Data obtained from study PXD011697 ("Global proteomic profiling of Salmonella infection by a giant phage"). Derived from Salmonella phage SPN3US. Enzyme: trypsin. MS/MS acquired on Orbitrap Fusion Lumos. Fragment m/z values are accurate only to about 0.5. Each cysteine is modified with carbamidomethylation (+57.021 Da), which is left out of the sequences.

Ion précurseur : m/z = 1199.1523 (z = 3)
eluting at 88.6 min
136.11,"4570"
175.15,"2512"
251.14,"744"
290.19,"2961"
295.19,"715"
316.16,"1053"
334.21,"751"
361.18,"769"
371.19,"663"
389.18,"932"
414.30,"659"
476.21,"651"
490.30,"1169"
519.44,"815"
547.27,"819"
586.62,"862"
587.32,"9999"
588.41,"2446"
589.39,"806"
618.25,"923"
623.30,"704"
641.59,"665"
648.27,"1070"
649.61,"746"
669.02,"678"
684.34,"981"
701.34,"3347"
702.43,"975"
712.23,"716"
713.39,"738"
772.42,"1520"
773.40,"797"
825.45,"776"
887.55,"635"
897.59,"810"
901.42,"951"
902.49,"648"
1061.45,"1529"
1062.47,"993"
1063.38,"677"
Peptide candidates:
* VDTCAAEFATDTAYMYSTYEDECEANPSIDR [fairly confident]
Formula: C150H219N37O60S3
Calculated monoisotopic mass: 3594.4385 Da
Explained intensity: 71%
Backbone bonds with an ion: 12 of 30
Assignments: {"175.15": "y1", "290.19": "y2", "490.30": "y4", "587.32": "y5", "701.34": "y6", "772.42": "y7", "901.42": "y8", "1061.45": "y9", "316.16": "b3", "476.21": "b4", "547.27": "b5", "618.25": "b6", "684.34": "y6-NH3", "136.11": "immonium Y", "588.41": "y5 13C", "702.43": "y6 13C", "773.40": "y7 13C", "902.49": "y8 13C", "1062.47": "y9 13C"}